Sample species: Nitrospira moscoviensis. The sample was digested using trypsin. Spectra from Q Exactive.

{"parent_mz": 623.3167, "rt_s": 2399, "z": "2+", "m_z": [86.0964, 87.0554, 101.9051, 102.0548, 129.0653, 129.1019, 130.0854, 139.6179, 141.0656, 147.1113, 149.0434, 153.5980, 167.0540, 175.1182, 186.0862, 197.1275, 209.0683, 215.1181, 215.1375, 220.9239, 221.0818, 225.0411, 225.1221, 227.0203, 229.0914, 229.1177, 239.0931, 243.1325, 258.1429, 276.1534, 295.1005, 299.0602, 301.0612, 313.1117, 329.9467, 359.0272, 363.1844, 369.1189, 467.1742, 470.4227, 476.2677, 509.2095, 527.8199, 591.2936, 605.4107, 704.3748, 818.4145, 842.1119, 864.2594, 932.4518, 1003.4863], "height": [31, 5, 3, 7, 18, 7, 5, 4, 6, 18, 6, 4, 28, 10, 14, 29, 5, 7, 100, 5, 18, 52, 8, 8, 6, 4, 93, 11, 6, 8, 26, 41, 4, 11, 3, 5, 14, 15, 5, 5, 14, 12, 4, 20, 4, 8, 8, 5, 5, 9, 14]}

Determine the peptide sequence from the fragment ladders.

Neutral mass 1244.619 Da (precursor m/z 623.3167, 2+).

The y series goes from the C-terminus, and its starting value is water plus a proton (19.018):
y1 147.1113: +128.0935 = K
y2 276.1534: +129.0421 = E
y3 363.1844: +87.0310 = S
y4 476.2677: +113.0833 = L/I
y5 591.2936: +115.0259 = D
y6 704.3748: +113.0812 = L/I
y7 818.4145: +114.0397 = N
y8 932.4518: +114.0373 = N
y9 1003.4863: +71.0345 = A
The gap from the last y ion to the whole peptide (MH+) is 242.14, which corresponds to maybe E + L/I, or K + N; order not shown

What the steps support is <gap 242.14>ANNLDLSEK; they leave the rest open. Leu and Ile weigh the same, so both are written L.

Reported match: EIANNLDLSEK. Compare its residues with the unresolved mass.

242.14 Da is EI, whose residues add up to 242.127.
Calculated mass 1244.625 Da; observed 1244.619 Da.

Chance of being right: 99%
Fragment annotation:
y1	147.1113
y2	276.1534
y3	363.1844
y4	476.2677
y5	591.2936
y6	704.3748
y7	818.4145
y8	932.4518
y9	1003.4863
b2	243.1325
y1-H2O	129.1019
y1-NH3	130.0854
y2-H2O	258.1429
b2-H2O	225.1221
a1	102.0548
a2	215.1375
Imm-L/I	86.0964
Imm-N	87.0554